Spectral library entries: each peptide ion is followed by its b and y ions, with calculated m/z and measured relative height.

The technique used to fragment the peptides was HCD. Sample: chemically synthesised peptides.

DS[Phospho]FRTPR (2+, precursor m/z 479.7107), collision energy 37
175.12   4199 "y1"
265.16   900 "y4^2"
272.17   4399 "y2"
338.70   3799 "y5^2"
373.22   10000 "y3"

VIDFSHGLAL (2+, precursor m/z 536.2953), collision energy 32
132.10   2300 "y1"
203.14   1899 "y2"
213.16   3301 "b2"
328.19   900 "b3"
378.69   200 "b7^2"
510.30   2200 "y5"
597.34   1200 "y6"
744.40   1500 "y7"
756.37   1300 "b7"
859.43   10000 "y8"
869.45   2000 "b8"
940.49   1200 "b9"
972.51   2100 "y9"

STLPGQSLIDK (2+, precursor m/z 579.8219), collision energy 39
147.11   2000 "y1"
189.09   3999 "b2"
262.14   3799 "y2"
375.22   2400 "y3"
429.24   5000 "y8^2"
488.31   1500 "y4"
575.34   2700 "y5"
703.40   1000 "y6"
760.42   5801 "y7"
857.47   10000 "y8"
970.56   600 "y9"

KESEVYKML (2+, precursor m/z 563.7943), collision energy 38
132.10   2667 "y1"
258.14   5334 "b2"
263.14   9333 "y2"
345.18   2000 "b3"
391.24   7331 "y3"
474.22   3332 "b4"
498.25   1333 "b8^2"
554.30   2000 "y4"
573.29   7998 "b5"
736.35   10000 "b6"
864.45   4666 "b7"
869.44   1333 "y7"

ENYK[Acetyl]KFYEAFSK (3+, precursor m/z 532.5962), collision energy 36
147.11   3601 "y1"
234.14   10000 "y2"
244.09   1000 "b2"
381.21   5298 "y3"
452.25   7500 "y4"
510.26   1100 "y8^2"
581.29   5801 "y5"
595.32   2900 "y9^2"
676.85   1300 "y10^2"
725.34   400 "b11^2"
733.87   100 "y11^2"
744.36   5400 "y6"
852.43   200 "b6"
891.42   5298 "y7"
1019.52   2900 "y8"

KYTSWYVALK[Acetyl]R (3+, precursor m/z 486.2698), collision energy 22
175.12   200 "y1"
229.66   400 "y3^2"
265.18   1500 "y4^2"
314.71   1801 "y5^2"
333.67   300 "b5^2"
345.22   1200 "y2"
396.24   300 "y6^2"
415.20   1000 "b6^2"
458.31   3501 "y3"
464.73   700 "b7^2"
480.25   300 "b4"
500.25   400 "b8^2"
529.35   10000 "y4"
628.41   4099 "y5"
666.32   3000 "b5"
791.48   400 "y6"
829.39   6499 "b6"
928.46   1700 "b7"
999.49   500 "b8"